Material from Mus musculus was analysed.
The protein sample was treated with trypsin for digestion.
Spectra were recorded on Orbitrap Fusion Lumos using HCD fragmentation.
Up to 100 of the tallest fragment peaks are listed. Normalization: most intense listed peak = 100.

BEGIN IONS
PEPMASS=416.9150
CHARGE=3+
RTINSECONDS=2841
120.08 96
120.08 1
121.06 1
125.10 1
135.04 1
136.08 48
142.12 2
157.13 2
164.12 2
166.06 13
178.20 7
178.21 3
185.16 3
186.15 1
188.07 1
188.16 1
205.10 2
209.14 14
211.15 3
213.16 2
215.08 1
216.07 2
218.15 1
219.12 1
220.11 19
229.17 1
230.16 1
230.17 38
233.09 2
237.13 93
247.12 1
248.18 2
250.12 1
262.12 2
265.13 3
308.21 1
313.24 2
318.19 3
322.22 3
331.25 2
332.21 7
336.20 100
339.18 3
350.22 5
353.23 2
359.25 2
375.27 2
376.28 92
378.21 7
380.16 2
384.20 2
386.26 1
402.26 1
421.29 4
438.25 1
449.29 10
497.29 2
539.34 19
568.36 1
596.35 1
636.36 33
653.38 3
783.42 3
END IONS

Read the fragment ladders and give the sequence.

Precursor m/z 416.9150, charge 3+, neutral mass 1247.723 Da.

Stepping through the y ions from the C-terminus, beginning from water plus a proton (19.018):
y1 376.28: +357.26 = K(+229.16)
y2 539.34: +163.06 = Y
y3 653.38: +114.04 = N
Last y ion to whole peptide (MH+): 595.35 = unidentified residues

b series, N-terminal residue first, counted from a proton (1.007):
b2 237.13: +236.12 = a mass that would fit H + V
b3 336.20: +99.07 = V
b4 449.29: +113.09 = L/I
b5 596.35: +147.06 = F
The last b ion falls 634.37 short of MH+ minus water, which corresponds to unidentified residues

That gives [236.12]VLFNYK[TMT6plex]; these steps do not settle the rest. L stands for leucine or isoleucine, which have the same mass.

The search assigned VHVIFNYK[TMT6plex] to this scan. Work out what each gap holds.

VH accounts for the 236.12 gap (calc. 236.127).
Calculated mass 1247.723 Da; observed 1247.723 Da.

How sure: very strong, 99%
Ions assigned: {"120.08": "imm F", "136.08": "imm Y", "185.16": "internal VI-CO", "209.14": "a2", "213.16": "internal VI", "219.12": "b2-H2O", "230.17": "tag ion", "237.13": "b2", "262.12": "internal FN", "308.21": "a3", "318.19": "b3-H2O", "336.20": "b3", "350.22": "internal HVI", "359.25": "y1-NH3", "376.28": "y1", "421.29": "a4", "449.29": "b4", "497.29": "internal HVIF", "539.34": "y2", "568.36": "a5", "596.35": "b5", "636.36": "y3-NH3", "653.38": "y3", "783.42": "y4-NH3"}